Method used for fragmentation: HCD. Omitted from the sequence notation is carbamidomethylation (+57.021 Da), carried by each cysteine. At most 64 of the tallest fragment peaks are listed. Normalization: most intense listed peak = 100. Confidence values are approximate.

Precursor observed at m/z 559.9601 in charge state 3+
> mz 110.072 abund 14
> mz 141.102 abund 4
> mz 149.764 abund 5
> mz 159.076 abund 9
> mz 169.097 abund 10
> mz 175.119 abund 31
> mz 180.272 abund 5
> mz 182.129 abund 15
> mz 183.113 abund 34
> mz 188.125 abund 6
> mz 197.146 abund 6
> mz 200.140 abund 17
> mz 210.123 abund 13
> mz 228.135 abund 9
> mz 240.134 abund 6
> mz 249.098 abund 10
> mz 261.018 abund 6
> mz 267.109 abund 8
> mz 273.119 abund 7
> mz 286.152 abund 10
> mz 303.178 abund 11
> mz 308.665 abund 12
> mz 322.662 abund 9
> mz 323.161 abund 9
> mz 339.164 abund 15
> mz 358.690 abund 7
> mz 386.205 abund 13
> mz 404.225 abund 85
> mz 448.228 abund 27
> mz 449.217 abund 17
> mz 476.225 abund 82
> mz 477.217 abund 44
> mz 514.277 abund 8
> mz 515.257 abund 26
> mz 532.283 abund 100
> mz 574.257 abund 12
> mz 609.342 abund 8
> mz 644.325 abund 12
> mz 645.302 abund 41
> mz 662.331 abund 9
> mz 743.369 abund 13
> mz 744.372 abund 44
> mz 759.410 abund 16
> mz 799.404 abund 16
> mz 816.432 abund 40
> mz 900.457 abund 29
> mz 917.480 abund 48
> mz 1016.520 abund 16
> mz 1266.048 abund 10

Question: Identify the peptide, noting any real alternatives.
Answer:
- QVEHPAVTGNLQTQR, very strong

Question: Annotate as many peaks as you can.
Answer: 110.072 -> immonium H | 141.102 -> PA-CO internal | 159.076 -> TG internal | 169.097 -> PA internal | 175.119 -> y(1) | 200.140 -> a(2) | 210.123 -> b(2)-H2O | 228.135 -> b(2) | 249.098 -> EH-H2O internal | 267.109 -> EH internal | 273.119 -> TGN internal | 286.152 -> y(2)-NH3 | 303.178 -> y(2) | 322.662 -> b(6)-H2O²⁺ | 339.164 -> b(3)-H2O | 386.205 -> TGNL internal | 404.225 -> y(3) | 476.225 -> b(4)-H2O | 514.277 -> y(4)-H2O | 515.257 -> y(4)-NH3 | 532.283 -> y(4) | 574.257 -> b(5)-NH3 | 645.302 -> b(6)-NH3 | 662.331 -> b(6) | 744.372 -> b(7)-NH3 | 759.410 -> y(6) | 799.404 -> y(7)-NH3 | 816.432 -> y(7) | 900.457 -> y(8)-NH3 | 917.480 -> y(8)

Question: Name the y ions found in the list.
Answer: y1, y2, y3, y4, y6, y7 and y8.

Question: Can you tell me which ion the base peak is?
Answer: At m/z 532.283: y(4), corresponding to the last 4 residues (QTQR), charge 1+.

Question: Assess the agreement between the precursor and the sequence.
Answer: Calculated m/z 559.9604 implies an error of -0.6 ppm.